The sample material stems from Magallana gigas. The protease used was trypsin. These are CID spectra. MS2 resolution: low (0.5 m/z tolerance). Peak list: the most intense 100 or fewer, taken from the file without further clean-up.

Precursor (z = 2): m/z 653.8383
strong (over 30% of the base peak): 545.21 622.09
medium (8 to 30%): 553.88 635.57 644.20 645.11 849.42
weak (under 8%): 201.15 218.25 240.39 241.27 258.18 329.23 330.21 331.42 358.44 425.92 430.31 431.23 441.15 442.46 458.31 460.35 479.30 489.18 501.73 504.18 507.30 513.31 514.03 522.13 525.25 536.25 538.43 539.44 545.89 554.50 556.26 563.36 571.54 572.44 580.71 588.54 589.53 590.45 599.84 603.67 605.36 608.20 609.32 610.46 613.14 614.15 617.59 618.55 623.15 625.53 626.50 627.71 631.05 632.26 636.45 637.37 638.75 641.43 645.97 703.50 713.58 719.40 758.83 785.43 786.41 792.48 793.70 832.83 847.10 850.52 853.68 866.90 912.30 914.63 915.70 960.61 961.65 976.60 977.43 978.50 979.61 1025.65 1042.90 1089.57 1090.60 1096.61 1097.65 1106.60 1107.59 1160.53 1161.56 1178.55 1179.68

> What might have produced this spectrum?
{"TVQEGGM(+15.99)KELAK": "confident, 99%"}

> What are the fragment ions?
y3 331.42, b10++ or y10-H2O++ 545.21, y10++ 553.88, b6 572.44, y8 849.42, y8 isotope 850.52, b9 976.60, b9 isotope 977.43, y9 978.50, y9 isotope 979.61, y10 1106.60, y10 isotope 1107.59, b11 1160.53, b11 isotope 1161.56

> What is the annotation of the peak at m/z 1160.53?
That peak, m/z 1160.53, is b11: the first 11 residues (TVQEGGMKELA), charge 1+.